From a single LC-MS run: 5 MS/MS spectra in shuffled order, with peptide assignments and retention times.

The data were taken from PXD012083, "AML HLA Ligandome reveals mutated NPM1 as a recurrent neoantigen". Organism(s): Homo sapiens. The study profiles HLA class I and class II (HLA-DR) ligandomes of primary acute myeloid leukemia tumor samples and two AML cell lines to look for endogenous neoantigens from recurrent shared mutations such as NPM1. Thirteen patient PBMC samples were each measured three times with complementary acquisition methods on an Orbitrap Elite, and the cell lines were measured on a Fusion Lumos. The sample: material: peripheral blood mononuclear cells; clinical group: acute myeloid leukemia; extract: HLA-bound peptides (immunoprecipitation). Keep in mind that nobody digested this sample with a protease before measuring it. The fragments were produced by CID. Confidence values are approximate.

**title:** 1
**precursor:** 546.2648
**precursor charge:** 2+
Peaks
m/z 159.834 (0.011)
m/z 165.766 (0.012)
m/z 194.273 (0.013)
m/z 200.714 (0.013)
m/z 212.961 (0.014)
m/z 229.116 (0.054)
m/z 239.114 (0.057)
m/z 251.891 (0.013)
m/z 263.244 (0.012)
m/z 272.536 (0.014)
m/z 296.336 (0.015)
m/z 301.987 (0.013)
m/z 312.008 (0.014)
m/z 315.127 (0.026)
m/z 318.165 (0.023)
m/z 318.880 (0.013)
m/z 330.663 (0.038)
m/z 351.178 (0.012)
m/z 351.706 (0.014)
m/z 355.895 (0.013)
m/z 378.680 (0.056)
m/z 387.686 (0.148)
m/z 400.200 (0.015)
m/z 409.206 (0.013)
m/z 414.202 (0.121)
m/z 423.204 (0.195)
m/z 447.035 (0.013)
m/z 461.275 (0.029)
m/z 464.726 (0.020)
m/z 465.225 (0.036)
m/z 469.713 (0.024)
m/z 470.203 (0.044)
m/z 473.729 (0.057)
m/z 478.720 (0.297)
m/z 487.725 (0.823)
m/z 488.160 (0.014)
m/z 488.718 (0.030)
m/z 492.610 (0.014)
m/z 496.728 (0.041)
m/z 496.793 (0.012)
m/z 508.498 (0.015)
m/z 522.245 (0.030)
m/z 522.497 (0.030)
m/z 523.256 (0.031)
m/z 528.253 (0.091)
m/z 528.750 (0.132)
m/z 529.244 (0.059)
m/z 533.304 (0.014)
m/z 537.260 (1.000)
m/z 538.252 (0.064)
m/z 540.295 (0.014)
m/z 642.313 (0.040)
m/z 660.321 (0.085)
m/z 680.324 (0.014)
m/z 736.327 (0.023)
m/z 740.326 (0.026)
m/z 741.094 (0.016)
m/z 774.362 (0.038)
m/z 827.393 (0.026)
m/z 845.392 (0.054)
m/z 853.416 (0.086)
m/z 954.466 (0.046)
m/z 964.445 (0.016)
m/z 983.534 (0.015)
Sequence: HTINGHNAEV
Probability: 0.99
Annotation:
229.12: y2-H2O
239.11: b2
315.13: internal-NAE
318.17: y3
330.66: b6++
378.68: b7-H2O++
387.69: b7++
414.20: y4-H2O
423.20: b8++
478.72: b9-H2O++
487.73: b9++
523.26: b5
537.26: precursor-H2O++
642.31: b6-H2O
660.32: b6
740.33: y7
774.36: b7
827.39: b8-H2O
845.39: b8
853.42: y8
954.47: y9
Elution time: 28.6 minutes

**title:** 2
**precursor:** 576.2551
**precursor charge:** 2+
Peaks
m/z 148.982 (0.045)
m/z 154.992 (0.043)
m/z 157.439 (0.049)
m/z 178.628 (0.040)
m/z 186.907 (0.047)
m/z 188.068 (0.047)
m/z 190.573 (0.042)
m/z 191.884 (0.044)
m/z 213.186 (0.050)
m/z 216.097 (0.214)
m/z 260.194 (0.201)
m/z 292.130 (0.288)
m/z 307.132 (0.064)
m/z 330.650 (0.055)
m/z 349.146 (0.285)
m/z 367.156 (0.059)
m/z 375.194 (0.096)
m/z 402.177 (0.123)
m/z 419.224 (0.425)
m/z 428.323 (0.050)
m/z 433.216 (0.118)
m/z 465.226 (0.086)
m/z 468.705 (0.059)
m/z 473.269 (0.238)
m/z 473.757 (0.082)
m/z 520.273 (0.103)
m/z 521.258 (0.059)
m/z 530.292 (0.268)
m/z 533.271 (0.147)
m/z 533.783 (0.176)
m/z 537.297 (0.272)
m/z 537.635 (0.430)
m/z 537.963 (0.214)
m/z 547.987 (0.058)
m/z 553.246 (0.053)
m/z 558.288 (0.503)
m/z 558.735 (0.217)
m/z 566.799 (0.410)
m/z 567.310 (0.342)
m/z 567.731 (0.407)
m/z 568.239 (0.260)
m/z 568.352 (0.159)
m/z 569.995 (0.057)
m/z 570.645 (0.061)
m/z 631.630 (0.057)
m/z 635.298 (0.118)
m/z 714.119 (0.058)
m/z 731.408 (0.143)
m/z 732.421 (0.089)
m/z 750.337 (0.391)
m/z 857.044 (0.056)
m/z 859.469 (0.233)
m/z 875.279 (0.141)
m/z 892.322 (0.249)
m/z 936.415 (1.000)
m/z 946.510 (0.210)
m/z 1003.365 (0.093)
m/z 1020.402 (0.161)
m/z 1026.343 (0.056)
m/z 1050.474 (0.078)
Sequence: TNWDDMEKI
Probability: 0.99
Annotation:
216.10: b2
260.19: y2
367.16: y6-NH3++
402.18: b3
468.71: y7++
520.27: y4
635.30: y5
750.34: y6
875.28: b7-NH3
892.32: b7
936.42: y7
1003.37: b8-NH3
1020.40: b8
1050.47: y8
Elution time: 103.6 minutes

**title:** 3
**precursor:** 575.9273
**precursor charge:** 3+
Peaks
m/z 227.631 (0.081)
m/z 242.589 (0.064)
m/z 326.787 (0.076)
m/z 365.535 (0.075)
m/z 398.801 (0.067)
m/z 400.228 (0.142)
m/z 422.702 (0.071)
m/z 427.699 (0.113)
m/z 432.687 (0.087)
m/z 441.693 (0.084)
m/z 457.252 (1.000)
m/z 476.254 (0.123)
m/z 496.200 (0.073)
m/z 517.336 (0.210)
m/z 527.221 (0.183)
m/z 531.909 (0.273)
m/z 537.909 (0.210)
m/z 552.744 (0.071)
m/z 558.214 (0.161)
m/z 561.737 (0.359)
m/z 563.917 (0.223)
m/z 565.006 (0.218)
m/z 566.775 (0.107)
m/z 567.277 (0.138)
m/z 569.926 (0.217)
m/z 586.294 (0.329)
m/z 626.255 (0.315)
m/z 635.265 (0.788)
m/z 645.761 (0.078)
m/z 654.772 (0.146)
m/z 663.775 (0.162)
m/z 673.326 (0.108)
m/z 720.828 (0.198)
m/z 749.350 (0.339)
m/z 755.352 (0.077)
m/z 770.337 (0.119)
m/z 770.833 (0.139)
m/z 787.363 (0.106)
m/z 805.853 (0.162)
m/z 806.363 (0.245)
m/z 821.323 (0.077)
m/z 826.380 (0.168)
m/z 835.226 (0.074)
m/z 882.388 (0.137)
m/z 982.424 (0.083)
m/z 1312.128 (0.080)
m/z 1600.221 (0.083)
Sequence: GGGGGGGRYYGGGSEGGRAP
Probability: 0.99
Annotation:
400.23: y4
422.70: y10++
432.69: b10-H2O++
441.69: b10++
457.25: y5
527.22: b13++
537.91: y18+++
561.74: b14-H2O++
569.93: precursor-H2O+++
586.29: y6
626.26: b15-H2O++
635.27: b15++
654.77: b16-H2O++
663.78: b16++
673.33: y7
720.83: y15++
749.35: y16++
770.34: b18++
770.83: b18++ M+1
787.36: y9
805.85: b19++
806.36: y18++
826.38: y10-H2O
882.39: b10
Elution time: 40.6 minutes

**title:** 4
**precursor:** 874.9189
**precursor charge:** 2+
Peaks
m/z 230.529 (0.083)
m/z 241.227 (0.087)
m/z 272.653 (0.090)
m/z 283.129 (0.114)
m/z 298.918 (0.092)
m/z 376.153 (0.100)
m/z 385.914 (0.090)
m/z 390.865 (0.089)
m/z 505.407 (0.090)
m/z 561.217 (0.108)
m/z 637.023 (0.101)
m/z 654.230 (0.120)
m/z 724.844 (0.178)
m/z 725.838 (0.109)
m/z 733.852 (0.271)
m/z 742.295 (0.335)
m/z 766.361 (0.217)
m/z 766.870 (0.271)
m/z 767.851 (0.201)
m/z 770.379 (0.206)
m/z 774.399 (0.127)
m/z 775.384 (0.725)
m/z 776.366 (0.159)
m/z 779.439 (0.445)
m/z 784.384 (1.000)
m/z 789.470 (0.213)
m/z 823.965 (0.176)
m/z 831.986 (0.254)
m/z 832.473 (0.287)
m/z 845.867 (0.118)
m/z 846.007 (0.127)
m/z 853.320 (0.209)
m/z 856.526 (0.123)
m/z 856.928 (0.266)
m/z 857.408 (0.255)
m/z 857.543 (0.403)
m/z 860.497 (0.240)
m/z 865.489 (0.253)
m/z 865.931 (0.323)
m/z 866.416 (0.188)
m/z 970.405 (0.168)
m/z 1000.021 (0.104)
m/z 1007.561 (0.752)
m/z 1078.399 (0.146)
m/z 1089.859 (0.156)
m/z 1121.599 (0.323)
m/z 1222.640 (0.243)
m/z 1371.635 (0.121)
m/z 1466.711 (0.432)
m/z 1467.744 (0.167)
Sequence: TLSVHQLVENTDETY
Probability: 0.99
Annotation:
283.13: y2
724.84: b13-H2O++
733.85: b13++
742.30: y6
767.85: y13++
775.38: b14-H2O++
779.44: b7
784.38: b14++
853.32: y7-H2O
860.50: b8-H2O
865.93: precursor-H2O++
866.42: precursor-NH3++
970.41: y8
1007.56: b9
1121.60: b10
1222.64: b11
1466.71: b13
Elution time: 113.6 minutes

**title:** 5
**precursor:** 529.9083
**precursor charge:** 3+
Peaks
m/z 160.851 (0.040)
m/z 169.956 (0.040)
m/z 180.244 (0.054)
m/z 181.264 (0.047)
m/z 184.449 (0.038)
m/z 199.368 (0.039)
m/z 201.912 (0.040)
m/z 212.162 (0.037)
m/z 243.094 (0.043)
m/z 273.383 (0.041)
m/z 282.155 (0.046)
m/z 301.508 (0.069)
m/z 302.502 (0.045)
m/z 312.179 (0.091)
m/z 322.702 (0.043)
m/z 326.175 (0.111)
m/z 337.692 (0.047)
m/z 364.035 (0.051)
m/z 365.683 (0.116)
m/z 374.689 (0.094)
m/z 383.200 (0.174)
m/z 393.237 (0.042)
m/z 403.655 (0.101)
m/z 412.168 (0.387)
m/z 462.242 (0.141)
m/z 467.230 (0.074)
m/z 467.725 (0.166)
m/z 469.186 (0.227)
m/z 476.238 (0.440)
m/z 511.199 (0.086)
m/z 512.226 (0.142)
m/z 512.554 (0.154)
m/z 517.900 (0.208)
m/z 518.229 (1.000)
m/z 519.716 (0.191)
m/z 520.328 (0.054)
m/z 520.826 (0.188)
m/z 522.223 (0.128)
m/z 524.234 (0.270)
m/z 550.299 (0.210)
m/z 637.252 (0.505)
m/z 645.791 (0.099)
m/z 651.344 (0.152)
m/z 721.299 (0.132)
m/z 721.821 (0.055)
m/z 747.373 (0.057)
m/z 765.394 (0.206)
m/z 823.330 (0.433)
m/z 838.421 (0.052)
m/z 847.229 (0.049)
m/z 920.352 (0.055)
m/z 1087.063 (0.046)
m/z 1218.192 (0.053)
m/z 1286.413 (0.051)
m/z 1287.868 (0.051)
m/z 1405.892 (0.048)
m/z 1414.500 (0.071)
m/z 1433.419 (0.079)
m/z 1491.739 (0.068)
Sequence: EHGIITNWDDMEK
Probability: 0.99
Annotation:
326.18: b6++
374.69: b7-NH3++
383.20: b7++
403.66: y6-NH3++
412.17: y6++
467.23: b8-H2O++
467.73: b8-NH3++
469.19: y7++
476.24: b8++
511.20: y8-NH3++
519.72: y8++
522.22: y4
524.23: precursor-NH3+++
550.30: b5
637.25: y5
651.34: b6
721.30: b12++
747.37: b7-H2O
765.39: b7
823.33: y6
920.35: y7-NH3
Elution time: 88.8 minutes